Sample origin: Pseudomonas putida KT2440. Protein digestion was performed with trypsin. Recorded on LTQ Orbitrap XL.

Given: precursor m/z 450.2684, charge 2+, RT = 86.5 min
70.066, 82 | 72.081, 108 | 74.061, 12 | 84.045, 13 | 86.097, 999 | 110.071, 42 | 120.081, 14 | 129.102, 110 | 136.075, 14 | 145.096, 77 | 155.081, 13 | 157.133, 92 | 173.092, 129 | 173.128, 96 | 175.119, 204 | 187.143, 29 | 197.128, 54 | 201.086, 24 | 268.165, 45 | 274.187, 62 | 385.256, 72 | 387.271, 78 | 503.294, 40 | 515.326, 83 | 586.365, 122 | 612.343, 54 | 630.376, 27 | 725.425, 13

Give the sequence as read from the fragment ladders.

For the precursor at m/z 450.2684 in charge state 2+, the neutral mass is 898.522 Da.

y ladder, read from the C-terminal end, beginning with water plus a proton (19.018):
y1 175.119: +156.101 = R
y2 274.187: +99.068 = V
y3 387.271: +113.084 = L/I
y4 515.326: +128.055 = Q
y5 586.365: +71.039 = A
Remaining mass between the last y ion and MH+: 313.16 = unidentified residues

Combined: <313.16>AQLVR. These steps give only the mass of each gap. L is written for L/I.

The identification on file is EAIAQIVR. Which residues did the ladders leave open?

EAI accounts for the 313.16 gap (calc. 313.164).
Total: 898.524 Da calculated, 898.522 Da from the precursor.

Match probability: 0.98
Labelled peaks: 72.081 imm V, 84.045 imm E-H2O, 86.097 imm L/I, 173.092 a2, 175.119 y1, 201.086 b2, 274.187 y2, 387.271 y3, 515.326 y4, 586.365 y5